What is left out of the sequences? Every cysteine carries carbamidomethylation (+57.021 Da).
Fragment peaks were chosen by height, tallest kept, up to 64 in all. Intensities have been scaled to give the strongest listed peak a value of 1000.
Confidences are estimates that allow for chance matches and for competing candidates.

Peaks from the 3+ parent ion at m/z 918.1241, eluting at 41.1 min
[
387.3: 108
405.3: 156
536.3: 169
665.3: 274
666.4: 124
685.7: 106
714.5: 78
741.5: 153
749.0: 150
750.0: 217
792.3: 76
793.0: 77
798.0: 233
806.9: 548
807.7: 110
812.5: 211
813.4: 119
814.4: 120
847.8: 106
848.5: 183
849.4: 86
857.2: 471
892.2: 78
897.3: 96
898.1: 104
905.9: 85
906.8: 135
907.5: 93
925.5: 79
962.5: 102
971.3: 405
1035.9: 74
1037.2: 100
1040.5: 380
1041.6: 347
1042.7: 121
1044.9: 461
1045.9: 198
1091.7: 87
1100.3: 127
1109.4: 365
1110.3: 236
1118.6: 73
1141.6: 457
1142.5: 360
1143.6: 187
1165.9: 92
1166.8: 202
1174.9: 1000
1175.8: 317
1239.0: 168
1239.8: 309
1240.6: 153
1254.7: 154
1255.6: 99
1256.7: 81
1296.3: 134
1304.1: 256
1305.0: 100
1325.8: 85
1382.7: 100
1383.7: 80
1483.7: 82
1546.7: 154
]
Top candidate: VKIENAGDTDLITGALTDIFEMEEK [99%]
Mods: none
Formula: C119H194N28O44S
Theoretical neutral mass: 2751.3524 Da
Explained intensity: 59%
Bonds covered: 12 of 24
Protein match: DNA-directed RNA polymerase subunit beta' (rpoC, A0ABT5US91)
Protein positions: 1054-1078
Neutral mass: 2751.350 Da
Order not shown by the fragments: V1-I12
Peak assignments:
387.3	y3-H2O
405.3	y3
536.3	y4
665.3	y5
666.4	y5 13C
714.5	b14 2+
750.0	b15 2+
806.9	b16 2+
812.5	y6
813.4	y6 13C
857.2	b17 2+
907.5	y7-H2O
925.5	y7
971.3	b19 2+
1040.5	y8
1044.9	b20 2+
1100.3	b21-H2O 2+
1109.4	b21 2+
1141.6	y9
1142.5	y9 13C
1165.9	b22-H2O 2+
1174.9	b22 2+
1254.7	y10
1255.6	y10 13C
1304.1	b24 2+
1325.8	y11
1382.7	y12
1383.7	y12 13C
1483.7	y13

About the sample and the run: In terms of species, the sample is from Eubacterium limosum. The digesting enzyme was trypsin. Data acquired on Orbitrap Fusion. Fragment tolerance: 0.5 m/z.